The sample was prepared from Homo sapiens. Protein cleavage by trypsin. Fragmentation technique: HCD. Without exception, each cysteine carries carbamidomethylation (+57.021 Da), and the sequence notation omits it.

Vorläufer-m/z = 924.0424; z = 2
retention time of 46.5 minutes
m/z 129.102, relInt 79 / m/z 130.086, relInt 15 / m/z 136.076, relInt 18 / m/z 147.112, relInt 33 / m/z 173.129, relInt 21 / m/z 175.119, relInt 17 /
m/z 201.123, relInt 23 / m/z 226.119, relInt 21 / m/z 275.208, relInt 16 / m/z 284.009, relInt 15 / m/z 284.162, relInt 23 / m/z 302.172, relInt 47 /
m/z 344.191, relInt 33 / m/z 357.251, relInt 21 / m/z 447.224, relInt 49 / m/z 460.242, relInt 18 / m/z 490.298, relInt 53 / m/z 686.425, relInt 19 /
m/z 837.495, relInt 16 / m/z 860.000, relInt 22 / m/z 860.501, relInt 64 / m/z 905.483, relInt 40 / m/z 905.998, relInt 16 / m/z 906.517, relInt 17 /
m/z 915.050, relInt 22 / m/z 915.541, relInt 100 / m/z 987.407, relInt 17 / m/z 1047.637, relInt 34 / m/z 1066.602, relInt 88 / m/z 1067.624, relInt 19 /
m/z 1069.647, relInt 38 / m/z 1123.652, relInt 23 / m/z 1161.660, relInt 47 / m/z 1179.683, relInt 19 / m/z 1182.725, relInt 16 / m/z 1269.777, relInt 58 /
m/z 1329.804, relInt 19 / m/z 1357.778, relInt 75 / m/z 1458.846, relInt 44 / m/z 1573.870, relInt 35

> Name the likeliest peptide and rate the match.
1) SLTYLSILRNPVTNKK [secure]

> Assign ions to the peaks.
129.10 -> y1-H2O | 130.09 -> y1-NH3 | 136.08 -> Y immonium | 147.11 -> y1 | 173.13 -> a2 | 201.12 -> b2 | 275.21 -> y2 | 284.16 -> b3-H2O | 302.17 -> b3 | 344.19 -> int. TNK | 447.22 -> b4-H2O | 490.30 -> y4 | 686.43 -> y6 | 915.05 -> precursor-H2O 2+ | 915.54 -> precursor-NH3 2+ | 1047.64 -> b9 | 1069.65 -> y9 | 1161.66 -> b10 | 1182.73 -> y10 | 1269.78 -> y11 | 1357.78 -> b12 | 1458.85 -> b13

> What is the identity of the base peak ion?
It is precursor-NH3 2+ at m/z 915.541: the whole peptide after loss of ammonia.

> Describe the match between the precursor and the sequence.
Calculation gives m/z 924.0411, hence an error of +1.4 ppm.

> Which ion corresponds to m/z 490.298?
At m/z 490.298 the ion is y4, which denotes the last 4 residues (TNKK), charge 1+.